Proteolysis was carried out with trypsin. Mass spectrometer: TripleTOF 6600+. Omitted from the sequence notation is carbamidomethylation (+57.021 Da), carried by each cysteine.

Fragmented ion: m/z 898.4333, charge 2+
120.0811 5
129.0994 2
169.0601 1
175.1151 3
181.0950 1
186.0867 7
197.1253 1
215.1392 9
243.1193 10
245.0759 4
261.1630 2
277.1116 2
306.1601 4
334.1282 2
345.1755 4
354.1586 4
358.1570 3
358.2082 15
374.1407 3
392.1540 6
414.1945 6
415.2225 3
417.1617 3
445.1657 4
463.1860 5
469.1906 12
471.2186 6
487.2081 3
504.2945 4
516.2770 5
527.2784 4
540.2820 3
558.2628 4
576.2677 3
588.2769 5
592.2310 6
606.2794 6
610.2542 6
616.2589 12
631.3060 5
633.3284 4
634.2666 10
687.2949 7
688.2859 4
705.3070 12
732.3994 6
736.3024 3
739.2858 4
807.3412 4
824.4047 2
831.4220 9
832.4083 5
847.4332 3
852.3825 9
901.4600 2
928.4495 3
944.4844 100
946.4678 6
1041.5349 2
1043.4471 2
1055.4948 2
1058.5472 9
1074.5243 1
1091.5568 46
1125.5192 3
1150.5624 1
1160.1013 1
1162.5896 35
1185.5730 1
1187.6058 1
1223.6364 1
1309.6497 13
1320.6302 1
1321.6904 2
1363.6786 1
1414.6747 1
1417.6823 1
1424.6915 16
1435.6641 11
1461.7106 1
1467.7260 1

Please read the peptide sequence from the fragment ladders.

For the precursor at m/z 898.4333 in charge state 2+, the neutral mass is 1794.852 Da.

y ions, from the C-terminus, starting at water plus a proton (19.018):
y2 306.1601: +287.1423 = possibly M + R, or T + W (order not shown)
y4 504.2945: +198.1344 = a mass that would fit V + V
y5 633.3284: +129.0339 = E
y6 732.3994: +99.0710 = V
y7 847.4332: +115.0338 = D
y8 944.4844: +97.0512 = P
y9 1091.5568: +147.0724 = F
y10 1162.5896: +71.0328 = A
y11 1309.6497: +147.0601 = F
y12 1424.6915: +115.0418 = D
What remains between the final y ion and the whole peptide (MH+)? 371.17 = a stretch of undetermined residues

b ladder (N-terminus first), start = proton (1.007):
b? 487.2081: +486.2008 = a stretch of undetermined residues
b? 634.2666: +147.0585 = F
b? 705.3070: +71.0404 = A
b? 852.3825: +147.0755 = F

Sequence with mass gaps: [gap 371.17]DFAFPDVE[gap 198.1344][gap 287.1423].

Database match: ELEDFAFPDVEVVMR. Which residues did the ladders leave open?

- ELE: calculated 371.169, observed 371.17
- VV: calculated 198.137, observed 198.1344
- MR: calculated 287.142, observed 287.1423
Its calculated mass is 1794.850 Da, and the precursor gives 1794.852.

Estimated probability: 99%
Peak labels: 306.1601: y2 +MR, 504.2945: y4 +VV, 633.3284: y5 +E, 732.3994: y6 +V, 847.4332: y7 +D, 944.4844: y8 +P, 1091.5568: y9 +F, 1162.5896: y10 +A, 1309.6497: y11 +F, 1424.6915: y12 +D, 487.2081: b4, 634.2666: b5 +F, 705.3070: b6 +A, 852.3825: b7 +F, 415.2225: y7-H2O^2, 1074.5243: y9-NH3, 469.1906: b4-H2O, 616.2589: b5-H2O, 687.2949: b6-H2O, 215.1392: a2, 606.2794: a5, 245.0759: int(ED), 358.1570: int(LED), 120.0811: F immonium